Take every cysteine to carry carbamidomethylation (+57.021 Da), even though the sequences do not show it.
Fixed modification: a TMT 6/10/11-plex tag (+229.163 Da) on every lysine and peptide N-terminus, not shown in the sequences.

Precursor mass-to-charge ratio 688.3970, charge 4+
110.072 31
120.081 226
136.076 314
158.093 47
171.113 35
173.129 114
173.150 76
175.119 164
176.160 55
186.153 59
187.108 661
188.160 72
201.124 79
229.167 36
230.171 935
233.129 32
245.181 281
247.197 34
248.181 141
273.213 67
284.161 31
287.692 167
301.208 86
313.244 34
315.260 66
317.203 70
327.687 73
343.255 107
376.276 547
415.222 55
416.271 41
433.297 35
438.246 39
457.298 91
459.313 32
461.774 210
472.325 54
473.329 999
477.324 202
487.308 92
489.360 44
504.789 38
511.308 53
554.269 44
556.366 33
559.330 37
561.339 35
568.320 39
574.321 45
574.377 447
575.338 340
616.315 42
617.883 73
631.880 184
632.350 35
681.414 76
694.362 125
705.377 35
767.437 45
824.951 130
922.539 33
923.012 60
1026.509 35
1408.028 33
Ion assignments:
Y immonium	136.076
whole tag	230.171
y3^2	287.692
y1	376.276
y2-H2O	459.313
b4^2	461.774
y2	477.324
b5^2	511.308
y3-H2O	556.366
y3	574.377
b6^2	575.338
b7^2	631.880
b8^2	681.414
b10^2	767.437
b11^2	824.951
b4	922.539
b13-H2O^2	923.012
Match: YGKDVQIVGDDLTVTNPTK [secure, 99%]
Modified residues: only the fixed ones
Molecular formula: C114[13C]12H207N26[15N]3O38
Calculated mass: 2749.5470 Da
Precursor error: +4.3 ppm
Explained intensity: 45%
Cleavages seen: 10 of 18
Protein: phosphopyruvate hydratase (EMIHUDRAFT_465926, R1D5G4)
Protein positions: 349-367
Species: Emiliania huxleyi
Residues whose order the peaks leave open: Y1-D4, G9-D10, L12-N16

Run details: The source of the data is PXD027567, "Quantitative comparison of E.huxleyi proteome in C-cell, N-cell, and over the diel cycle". Organism(s): Emiliania huxleyi. Cleaved with trypsin. Instrument = Q Exactive HF; fragmentation = HCD.